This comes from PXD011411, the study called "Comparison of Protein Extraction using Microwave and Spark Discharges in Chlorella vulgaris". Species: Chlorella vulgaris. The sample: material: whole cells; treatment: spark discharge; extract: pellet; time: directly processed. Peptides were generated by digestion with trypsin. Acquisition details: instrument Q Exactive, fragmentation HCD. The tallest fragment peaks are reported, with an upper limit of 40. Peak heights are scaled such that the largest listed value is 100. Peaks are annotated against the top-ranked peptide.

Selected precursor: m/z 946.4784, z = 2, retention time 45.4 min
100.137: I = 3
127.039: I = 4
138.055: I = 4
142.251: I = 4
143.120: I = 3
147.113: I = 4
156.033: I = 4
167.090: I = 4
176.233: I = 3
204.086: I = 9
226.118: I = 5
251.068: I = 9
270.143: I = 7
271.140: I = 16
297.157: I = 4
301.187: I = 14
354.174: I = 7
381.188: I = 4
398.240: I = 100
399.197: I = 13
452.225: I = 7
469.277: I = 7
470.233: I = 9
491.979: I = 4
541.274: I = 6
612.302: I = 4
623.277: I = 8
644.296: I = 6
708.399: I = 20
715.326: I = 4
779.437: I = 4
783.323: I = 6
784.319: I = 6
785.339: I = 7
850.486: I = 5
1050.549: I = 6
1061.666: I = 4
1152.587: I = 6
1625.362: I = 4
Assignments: y1+ at 147.113; y3+ at 301.187; y4+ at 398.240; y5+ at 469.277; y8+ at 708.399; y9+ at 779.437; y10+ at 850.486; y12+ at 1050.549; b4+ at 271.140; b6+ at 399.197; b7+ at 470.233; b8+ at 541.274; b9+ at 612.302; b6-H2O+ at 381.188; b7-H2O+ at 452.225
Best hit: AAAGAGAAAETEAAAPAAAPPGK [firm, 99%]
Formula: C80H130N24O29
Calculated mass: 1890.9436 Da
Bonds covered: 13 of 22
From protein: Thioredoxin domain-containing protein (D9Q98_004322, A0A9D4TPK4)
Specificity: one end was not made by the enzyme